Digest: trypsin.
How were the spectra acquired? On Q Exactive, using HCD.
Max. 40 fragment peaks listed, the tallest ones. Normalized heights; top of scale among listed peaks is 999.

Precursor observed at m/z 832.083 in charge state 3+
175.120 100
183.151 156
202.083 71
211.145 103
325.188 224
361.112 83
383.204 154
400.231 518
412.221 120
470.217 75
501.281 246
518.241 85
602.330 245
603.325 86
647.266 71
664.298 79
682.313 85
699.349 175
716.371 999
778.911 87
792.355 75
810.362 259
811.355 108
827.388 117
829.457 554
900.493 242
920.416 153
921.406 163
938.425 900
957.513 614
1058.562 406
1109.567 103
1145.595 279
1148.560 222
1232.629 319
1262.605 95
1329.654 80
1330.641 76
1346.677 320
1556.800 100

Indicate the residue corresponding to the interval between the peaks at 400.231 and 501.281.
Gap of 101.050 observed, consistent with residue mass 101.048 for threonine (T).

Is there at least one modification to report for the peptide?
No, none.

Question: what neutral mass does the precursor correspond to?
Neutral mass: 2493.227 Da; formula: (m/z − 1.00728) × 3.

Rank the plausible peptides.
KYSESSQQPLNSSTGAINTTPQR
Certainty: confident

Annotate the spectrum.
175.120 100 y1
183.151 156 int(PL-CO)
202.083 71 int(NS)
211.145 103 int(PL)
325.188 224 int(PLN)
361.112 83 unassigned
383.204 154 y3-NH3
400.231 518 y3
412.221 120 int(PLNS)
470.217 75 unassigned
501.281 246 y4
518.241 85 b9++
602.330 245 y5
603.325 86 unassigned
647.266 71 unassigned
664.298 79 b6-H2O
682.313 85 b6
699.349 175 y6-NH3
716.371 999 y6
778.911 87 y15++
792.355 75 b7-H2O
810.362 259 b7
811.355 108 unassigned
827.388 117 unassigned
829.457 554 y7
900.493 242 y8
920.416 153 b8-H2O
921.406 163 b8-NH3
938.425 900 b8
957.513 614 y9
1058.562 406 y10
1109.567 103 unassigned
1145.595 279 y11
1148.560 222 b10
1232.629 319 y12
1262.605 95 b11
1329.654 80 y13-NH3
1330.641 76 unassigned
1346.677 320 y13
1556.800 100 y15

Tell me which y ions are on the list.
y1, y3, y4, y5, y6, y7, y8, y9, y10, y11, y12, y13 and y15.